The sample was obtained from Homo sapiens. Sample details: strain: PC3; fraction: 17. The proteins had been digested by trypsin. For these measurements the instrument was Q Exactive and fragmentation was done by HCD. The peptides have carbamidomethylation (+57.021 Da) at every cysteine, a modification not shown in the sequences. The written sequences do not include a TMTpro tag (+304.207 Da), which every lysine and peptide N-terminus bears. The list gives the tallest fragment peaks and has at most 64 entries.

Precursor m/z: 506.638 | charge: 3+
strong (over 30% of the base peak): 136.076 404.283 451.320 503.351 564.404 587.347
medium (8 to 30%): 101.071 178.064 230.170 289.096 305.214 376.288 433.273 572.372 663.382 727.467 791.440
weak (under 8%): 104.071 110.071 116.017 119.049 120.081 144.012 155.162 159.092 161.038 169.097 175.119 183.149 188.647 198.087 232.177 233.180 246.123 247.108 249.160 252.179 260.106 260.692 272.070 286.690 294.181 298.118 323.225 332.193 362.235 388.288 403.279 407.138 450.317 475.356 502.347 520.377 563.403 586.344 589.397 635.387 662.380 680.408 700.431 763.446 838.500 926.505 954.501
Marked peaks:
y1 +K	451.320
y2 +L	564.404
y3 +Y	727.467
b1 +V	404.283
b2 +V	503.351
b3 +C	663.382
b4 +Q	791.440
b5 +Y	954.501
y4-NH3	838.500
a1	376.288
a2	475.356
a3	635.387
a4	763.446
a5	926.505
int. VC	260.106
int. CQ	289.096
immonium Q	101.071
immonium Y	136.076
intact tag	305.214
First choice: VVCQYLK - 99%
Modified residues: only the fixed ones
Theoretical neutral mass: 1516.8933 Da
Backbone bonds with an ion: 6 of 6
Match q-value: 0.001
Protein's organism: Homo sapiens
Residues whose order the peaks leave open: none